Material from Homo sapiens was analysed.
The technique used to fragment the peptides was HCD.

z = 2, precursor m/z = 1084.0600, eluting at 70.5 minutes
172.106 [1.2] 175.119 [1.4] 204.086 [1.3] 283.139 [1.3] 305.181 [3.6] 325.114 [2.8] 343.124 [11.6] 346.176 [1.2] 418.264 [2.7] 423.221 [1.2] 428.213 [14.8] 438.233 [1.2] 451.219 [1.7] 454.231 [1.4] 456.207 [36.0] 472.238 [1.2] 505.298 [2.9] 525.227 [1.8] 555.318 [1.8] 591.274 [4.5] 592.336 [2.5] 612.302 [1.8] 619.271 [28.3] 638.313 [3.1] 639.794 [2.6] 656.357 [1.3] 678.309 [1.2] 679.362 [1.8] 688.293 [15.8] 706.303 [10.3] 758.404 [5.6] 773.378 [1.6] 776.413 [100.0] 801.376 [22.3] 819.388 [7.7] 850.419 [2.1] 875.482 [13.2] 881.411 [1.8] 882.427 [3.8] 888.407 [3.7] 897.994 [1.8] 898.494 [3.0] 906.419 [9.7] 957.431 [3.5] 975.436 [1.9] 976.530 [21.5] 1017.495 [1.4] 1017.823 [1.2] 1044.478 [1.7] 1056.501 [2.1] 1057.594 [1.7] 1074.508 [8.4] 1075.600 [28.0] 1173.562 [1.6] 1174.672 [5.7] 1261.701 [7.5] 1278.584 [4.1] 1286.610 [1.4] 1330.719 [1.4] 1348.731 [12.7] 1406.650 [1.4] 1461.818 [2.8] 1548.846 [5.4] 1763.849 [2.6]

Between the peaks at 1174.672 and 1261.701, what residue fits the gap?
The peaks are 87.029 apart, matching serine (S) with residue mass 87.032.

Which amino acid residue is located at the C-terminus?
The residue is lysine (K).

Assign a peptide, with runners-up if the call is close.
1. [Gln->pyro-Glu]-QSSGLYSLSSVVTVPSSSLGTK - 99%

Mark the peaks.
305.181 → y_3
325.114 → b_4-H2O
343.124 → b_4
418.264 → y_4
428.213 → a_5
451.219 → YSLS internal
456.207 → b_5
472.238 → PSSSL internal
505.298 → y_5
591.274 → a_6
592.336 → y_6
619.271 → b_6
678.309 → a_7
679.362 → y_7
688.293 → b_7-H2O
706.303 → b_7
758.404 → y_8-H2O
776.413 → y_8
801.376 → b_8-H2O
819.388 → b_8
875.482 → y_9
888.407 → b_9-H2O
906.419 → b_9
975.436 → b_10-H2O
976.530 → y_10
1057.594 → y_11-H2O
1074.508 → b_11-H2O
1075.600 → y_11
1174.672 → y_12
1261.701 → y_13
1330.719 → y_14-H2O
1348.731 → y_14
1461.818 → y_15
1548.846 → y_16